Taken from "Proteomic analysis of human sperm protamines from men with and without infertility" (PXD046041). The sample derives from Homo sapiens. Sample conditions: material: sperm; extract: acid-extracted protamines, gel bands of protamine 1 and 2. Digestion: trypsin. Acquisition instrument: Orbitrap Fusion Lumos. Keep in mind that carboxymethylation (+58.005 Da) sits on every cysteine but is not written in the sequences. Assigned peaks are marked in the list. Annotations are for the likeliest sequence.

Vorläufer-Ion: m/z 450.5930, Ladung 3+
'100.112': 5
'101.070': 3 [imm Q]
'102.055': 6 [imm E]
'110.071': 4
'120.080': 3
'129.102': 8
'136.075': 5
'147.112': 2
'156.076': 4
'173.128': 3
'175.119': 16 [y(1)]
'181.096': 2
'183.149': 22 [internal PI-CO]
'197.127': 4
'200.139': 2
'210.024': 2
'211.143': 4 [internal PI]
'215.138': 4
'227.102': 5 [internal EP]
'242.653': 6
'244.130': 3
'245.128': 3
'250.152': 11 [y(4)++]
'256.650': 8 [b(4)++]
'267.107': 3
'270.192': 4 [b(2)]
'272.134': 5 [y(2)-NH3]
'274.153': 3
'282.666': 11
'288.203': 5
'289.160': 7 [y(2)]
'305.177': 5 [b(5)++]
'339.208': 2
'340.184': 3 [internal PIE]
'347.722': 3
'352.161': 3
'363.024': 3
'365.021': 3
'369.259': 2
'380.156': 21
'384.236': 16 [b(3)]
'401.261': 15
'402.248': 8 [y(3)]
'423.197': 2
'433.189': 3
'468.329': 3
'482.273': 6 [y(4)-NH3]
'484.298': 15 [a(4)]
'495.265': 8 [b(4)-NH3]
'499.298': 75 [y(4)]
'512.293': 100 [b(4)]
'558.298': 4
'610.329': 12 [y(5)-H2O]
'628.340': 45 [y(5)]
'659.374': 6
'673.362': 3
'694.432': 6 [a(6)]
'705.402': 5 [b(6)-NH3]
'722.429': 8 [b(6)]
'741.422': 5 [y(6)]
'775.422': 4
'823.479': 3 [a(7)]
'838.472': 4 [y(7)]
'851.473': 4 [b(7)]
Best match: RINQPIEPLNR
ID confidence: 0.99
Modifications: none; Chemical formula: C58H100N20O17; Error: -0.3 ppm; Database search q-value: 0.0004; Protein: Cilia- and flagella-associated protein 90 (CFAP90, A4QMS7); Location: 105-115; Observed mass: 1348.757 Da; Order taken from the database: R1-I2